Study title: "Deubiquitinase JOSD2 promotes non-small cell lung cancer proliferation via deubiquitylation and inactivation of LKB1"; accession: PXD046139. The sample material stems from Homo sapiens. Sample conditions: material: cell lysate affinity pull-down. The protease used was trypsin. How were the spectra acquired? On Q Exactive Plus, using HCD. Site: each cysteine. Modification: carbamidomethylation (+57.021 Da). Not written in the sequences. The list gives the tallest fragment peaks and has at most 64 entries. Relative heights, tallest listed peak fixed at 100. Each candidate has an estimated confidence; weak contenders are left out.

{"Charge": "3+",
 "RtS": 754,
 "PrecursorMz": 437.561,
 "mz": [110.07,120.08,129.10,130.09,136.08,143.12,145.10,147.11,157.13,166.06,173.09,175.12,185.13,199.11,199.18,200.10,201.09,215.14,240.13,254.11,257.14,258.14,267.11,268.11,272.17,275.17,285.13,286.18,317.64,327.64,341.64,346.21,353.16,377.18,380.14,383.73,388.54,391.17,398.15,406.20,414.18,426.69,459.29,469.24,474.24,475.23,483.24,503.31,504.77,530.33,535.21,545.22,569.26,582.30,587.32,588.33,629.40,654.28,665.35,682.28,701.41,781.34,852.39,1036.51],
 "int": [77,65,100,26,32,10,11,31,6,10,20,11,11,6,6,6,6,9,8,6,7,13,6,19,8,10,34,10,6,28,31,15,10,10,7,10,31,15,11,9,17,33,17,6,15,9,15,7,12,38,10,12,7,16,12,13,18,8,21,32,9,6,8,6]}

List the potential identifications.
FHEMHVALAQK (confident, 99%)

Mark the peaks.
129.10  y1-H2O
110.07  Imm-H
120.08  Imm-F
530.33  y5
285.13  b2
426.69  b7++
682.28  b5
341.64  b5++
147.11  y1
388.54  y10+++
130.09  y1-NH3
629.40  y6
459.29  y4
414.18  b3
582.30  y10++
346.21  y3
391.17  b6++
483.24  b8++
474.24  b8-H2O++
258.14  y2-NH3
504.77  y9-H2O++
545.22  b4
185.13  AL internal
398.15  HEM internal
275.17  y2
535.21  HEMH internal
383.73  y7++
654.28  a5
852.39  b7
257.14  a2
380.14  HEM-H2O internal
200.10  AQ internal
157.13  AL-CO internal
1036.51  b9
781.34  b6
267.11  HE internal